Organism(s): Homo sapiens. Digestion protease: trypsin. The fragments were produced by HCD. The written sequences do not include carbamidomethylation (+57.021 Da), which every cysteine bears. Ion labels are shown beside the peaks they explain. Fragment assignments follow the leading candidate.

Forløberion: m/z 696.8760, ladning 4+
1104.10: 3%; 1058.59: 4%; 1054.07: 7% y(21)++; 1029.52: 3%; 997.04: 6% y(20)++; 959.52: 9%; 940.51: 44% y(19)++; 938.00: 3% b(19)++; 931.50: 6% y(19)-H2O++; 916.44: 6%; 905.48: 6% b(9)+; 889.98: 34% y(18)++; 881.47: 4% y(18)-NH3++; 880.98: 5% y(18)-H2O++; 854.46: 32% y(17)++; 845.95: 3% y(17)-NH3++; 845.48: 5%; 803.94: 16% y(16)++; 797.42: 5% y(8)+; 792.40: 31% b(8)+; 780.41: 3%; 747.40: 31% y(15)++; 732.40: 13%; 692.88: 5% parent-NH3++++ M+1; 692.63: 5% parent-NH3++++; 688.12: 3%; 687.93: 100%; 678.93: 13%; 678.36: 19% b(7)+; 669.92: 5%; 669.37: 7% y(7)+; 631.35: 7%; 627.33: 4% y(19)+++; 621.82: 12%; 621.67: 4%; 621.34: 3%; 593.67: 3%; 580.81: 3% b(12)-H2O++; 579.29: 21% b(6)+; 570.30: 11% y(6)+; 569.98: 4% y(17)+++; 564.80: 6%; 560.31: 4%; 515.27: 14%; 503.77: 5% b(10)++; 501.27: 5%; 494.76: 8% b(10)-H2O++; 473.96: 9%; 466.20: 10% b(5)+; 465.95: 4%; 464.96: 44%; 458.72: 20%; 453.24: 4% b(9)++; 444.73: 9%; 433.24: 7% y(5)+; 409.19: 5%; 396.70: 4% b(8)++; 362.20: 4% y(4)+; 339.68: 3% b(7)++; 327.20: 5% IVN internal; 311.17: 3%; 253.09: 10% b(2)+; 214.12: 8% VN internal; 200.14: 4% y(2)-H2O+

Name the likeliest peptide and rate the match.
DHGGVIVNITATLGNRGQALQVHAGSAK (0.99)

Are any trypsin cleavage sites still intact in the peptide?
1 missed, following R16.

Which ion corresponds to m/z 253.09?
m/z 253.09 corresponds to b(2)+, i.e. the first 2 residues (DH), charge 1+.